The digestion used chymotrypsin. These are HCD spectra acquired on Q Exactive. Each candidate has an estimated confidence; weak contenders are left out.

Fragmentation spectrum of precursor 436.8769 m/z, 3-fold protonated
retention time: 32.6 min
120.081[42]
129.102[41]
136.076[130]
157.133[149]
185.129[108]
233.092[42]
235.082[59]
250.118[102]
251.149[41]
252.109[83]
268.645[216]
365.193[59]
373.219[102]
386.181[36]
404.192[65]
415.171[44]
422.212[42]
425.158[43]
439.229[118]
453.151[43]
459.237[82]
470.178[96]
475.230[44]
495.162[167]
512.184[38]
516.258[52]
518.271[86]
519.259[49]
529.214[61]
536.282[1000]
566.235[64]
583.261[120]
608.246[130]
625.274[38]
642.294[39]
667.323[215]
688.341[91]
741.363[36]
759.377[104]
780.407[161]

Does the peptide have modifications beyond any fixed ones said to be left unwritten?
No, there is none to report.

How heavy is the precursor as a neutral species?
It comes to 1307.609 Da, via (m/z − 1.00728) × 3.

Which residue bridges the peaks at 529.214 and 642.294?
A residue mass of 113.084, that of leucine or isoleucine (L/I), matches the observed gap of 113.080.

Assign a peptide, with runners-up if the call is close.
* NYNHLMPTRY	0.99

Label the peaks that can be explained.
536.282: y4
268.645: y4 2+
667.323: y5
780.407: y6
136.076: imm Y
439.229: y3
250.118: a2
518.271: y4-H2O
252.109: internal-NH
459.237: y7 2+
529.214: b4
365.193: internal-NHL
516.258: y8 2+
519.259: y4-NH3
415.171: internal-YNH
251.149: internal-HL
642.294: b5
512.184: b4-NH3
625.274: b5-NH3
Further peaks fit a co-eluting peptide: IANVAHTF/2 at m/z 436.74, with b2 185.129, y3 404.192, y4 475.230, y6 688.341, y7 759.377